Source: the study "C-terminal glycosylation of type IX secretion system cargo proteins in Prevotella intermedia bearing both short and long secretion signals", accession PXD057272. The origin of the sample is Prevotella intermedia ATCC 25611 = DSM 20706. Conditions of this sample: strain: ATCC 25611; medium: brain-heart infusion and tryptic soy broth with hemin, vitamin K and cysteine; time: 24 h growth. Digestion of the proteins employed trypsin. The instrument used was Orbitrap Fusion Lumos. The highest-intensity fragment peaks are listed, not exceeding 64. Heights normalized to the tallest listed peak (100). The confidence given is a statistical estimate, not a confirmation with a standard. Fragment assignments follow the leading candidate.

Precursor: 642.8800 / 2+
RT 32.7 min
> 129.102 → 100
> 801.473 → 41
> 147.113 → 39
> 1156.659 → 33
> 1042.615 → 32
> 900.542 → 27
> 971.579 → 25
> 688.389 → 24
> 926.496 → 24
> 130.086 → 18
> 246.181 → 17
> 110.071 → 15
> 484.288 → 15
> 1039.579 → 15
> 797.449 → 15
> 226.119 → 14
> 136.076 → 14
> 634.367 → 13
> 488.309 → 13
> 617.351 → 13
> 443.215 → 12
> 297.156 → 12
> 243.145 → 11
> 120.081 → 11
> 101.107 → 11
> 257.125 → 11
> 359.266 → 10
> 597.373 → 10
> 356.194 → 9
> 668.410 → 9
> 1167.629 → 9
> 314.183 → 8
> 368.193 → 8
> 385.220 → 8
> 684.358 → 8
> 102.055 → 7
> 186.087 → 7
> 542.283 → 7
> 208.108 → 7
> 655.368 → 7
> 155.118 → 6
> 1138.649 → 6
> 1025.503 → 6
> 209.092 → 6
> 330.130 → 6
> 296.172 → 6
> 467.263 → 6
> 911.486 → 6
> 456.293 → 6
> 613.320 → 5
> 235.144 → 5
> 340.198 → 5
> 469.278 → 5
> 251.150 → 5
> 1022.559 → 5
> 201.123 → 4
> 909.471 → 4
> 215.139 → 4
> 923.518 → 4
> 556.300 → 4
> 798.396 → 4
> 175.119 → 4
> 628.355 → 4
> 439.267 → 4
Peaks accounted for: y1-H2O = 129.102, y7 = 801.473, y1 = 147.113, y11 = 1156.659, y10 = 1042.615, y8 = 900.542, y9 = 971.579, y6 = 688.389, b9 = 926.496, y1-NH3 = 130.086, y2 = 246.181, b5 = 484.288, b10 = 1039.579, b8 = 797.449, b2-NH3 = 226.119, precursor-NH3(2+) = 634.367, y4 = 488.309, y5 = 617.351, internal LAEE = 443.215, b3-NH3 = 297.156, b2 = 243.145, a1 = 101.107, internal NAA = 257.125, y3 = 359.266, b6 = 597.373, internal NAAV = 356.194, b7 = 668.410, b3 = 314.183, b4-NH3 = 368.193, b4 = 385.220, imm E = 102.055, internal NA = 186.087, b11 = 1138.649, internal AEE = 330.130, b3-H2O = 296.172, b5-NH3 = 467.263, a5 = 456.293, b10-NH3 = 1022.559, b9-NH3 = 909.471
Candidate: KNAAVLAEELVK, 0.99
Precursor error: +0.4 ppm; Explained intensity: 80%; Neutral mass: 1283.745 Da; Residues whose order the peaks leave open: none